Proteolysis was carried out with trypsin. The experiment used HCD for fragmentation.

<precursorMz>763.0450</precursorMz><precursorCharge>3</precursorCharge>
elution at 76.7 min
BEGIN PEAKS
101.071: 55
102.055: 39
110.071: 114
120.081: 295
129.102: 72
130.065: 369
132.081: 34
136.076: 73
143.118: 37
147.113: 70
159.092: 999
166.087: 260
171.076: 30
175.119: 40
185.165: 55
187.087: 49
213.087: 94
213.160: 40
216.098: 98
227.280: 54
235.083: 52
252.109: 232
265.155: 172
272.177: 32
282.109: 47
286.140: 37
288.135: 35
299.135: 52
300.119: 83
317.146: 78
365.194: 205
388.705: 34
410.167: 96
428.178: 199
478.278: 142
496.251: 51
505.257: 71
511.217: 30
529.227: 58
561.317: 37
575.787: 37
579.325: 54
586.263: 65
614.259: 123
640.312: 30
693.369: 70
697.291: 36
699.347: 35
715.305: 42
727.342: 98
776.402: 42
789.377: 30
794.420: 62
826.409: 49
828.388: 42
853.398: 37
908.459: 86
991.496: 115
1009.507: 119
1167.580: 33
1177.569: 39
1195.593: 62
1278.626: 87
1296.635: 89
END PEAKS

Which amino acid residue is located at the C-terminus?
Phenylalanine (F).

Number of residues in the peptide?
Peptide length = 19 residues.

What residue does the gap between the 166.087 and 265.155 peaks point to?
Here the gap is 99.068, a match for valine (V) with its residue mass of 99.068.

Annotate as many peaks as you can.
101.071,Imm-Q
110.071,Imm-H
120.081,Imm-F
159.092,Imm-W
166.087,y1
185.165,internal LV-CO
213.087,internal PD
213.160,internal LV
216.098,internal TN
235.083,b2-NH3
252.109,b2
265.155,y2
282.109,internal PDS-H2O
288.135,internal TW
299.135,internal TNT-H2O
300.119,internal PDS
317.146,internal TNT
365.194,b3
388.705,b7-H2O^2
428.178,internal PDSQ
478.278,b4
496.251,b9-H2O^2
505.257,b9^2
561.317,b5-H2O
579.325,b5
614.259,internal PDSQW
640.312,b11-NH3^2
693.369,b6
727.342,internal PDSQWL
776.402,b7-H2O
789.377,b14-H2O^2
794.420,b7
853.398,b15-H2O^2
908.459,b8
991.496,y8
1009.507,b9
1177.569,b10-H2O
1195.593,b10
1278.626,y10
1296.635,b11

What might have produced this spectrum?
NHLLTNTNTWTPDSQWLVF, 0.99

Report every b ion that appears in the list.
b2, b3, b4, b5, b6, b7, b8, b9, b10 and b11.

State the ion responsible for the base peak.
For m/z 159.092, the assignment is Imm-W: the immonium ion of tryptophan.

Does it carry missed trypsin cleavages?
The peptide contains none.

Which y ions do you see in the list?
y1, y2, y8 and y10.